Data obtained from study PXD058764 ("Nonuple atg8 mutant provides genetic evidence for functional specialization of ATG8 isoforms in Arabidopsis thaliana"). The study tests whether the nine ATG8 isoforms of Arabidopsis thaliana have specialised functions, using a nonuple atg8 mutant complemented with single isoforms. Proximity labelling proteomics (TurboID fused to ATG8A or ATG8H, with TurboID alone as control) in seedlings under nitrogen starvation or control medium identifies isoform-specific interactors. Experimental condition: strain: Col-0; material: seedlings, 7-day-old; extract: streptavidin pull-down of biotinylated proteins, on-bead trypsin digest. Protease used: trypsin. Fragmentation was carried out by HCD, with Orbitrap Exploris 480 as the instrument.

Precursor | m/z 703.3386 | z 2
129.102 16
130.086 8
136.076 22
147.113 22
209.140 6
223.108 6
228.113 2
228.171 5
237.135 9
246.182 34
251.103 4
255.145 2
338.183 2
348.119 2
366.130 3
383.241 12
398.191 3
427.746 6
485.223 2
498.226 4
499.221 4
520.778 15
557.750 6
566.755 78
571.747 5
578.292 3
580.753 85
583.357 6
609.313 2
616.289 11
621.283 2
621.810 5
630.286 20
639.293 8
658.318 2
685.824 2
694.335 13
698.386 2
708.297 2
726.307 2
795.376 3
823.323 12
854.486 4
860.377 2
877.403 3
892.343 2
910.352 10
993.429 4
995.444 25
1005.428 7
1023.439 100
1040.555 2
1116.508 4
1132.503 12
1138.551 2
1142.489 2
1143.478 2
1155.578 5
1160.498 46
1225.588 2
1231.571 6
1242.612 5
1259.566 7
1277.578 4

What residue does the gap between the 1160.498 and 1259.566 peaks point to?
Here the gap is 99.068, a match for valine (V) with its residue mass of 99.068.

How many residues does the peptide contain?
The peptide is 12 residues long.

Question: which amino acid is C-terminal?
Lysine, K.

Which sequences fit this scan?
YSDADRDSLHVK, 0.99

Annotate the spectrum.
129.102 -> y1-H2O | 130.086 -> y1-NH3 | 136.076 -> imm(Y) | 147.113 -> y1 | 209.140 -> internal-HV-CO | 223.108 -> a2 | 228.171 -> y2-H2O | 237.135 -> internal-HV | 246.182 -> y2 | 251.103 -> b2 | 338.183 -> internal-SLH | 348.119 -> b3-H2O | 366.130 -> b3 | 383.241 -> y3 | 427.746 -> y7²⁺ | 520.778 -> y9²⁺ | 571.747 -> b10-H2O²⁺ | 578.292 -> y10²⁺ | 580.753 -> b10²⁺ | 583.357 -> y5 | 621.283 -> b11-H2O²⁺ | 621.810 -> y11²⁺ | 630.286 -> b11²⁺ | 694.335 -> precursor-H2O²⁺ | 698.386 -> y6 | 708.297 -> b6 | 823.323 -> b7 | 854.486 -> y7 | 892.343 -> b8-H2O | 910.352 -> b8 | 995.444 -> a9 | 1005.428 -> b9-H2O | 1023.439 -> b9 | 1040.555 -> y9 | 1132.503 -> a10 | 1138.551 -> y10-NH3 | 1142.489 -> b10-H2O | 1143.478 -> b10-NH3 | 1155.578 -> y10 | 1160.498 -> b10 | 1225.588 -> y11-NH3 | 1231.571 -> a11 | 1242.612 -> y11 | 1259.566 -> b11

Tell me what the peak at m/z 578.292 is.
The ion y10²⁺ accounts for m/z 578.292: the last 10 residues (DADRDSLHVK), charge 2+.

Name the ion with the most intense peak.
For m/z 1023.439, the assignment is b9: the first 9 residues (YSDADRDSL), charge 1+.

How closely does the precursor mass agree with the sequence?
The deviation from the calculated m/z of 703.3390 is -0.5 ppm.

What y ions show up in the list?
y1, y2, y3, y5, y6, y7, y9, y10 and y11.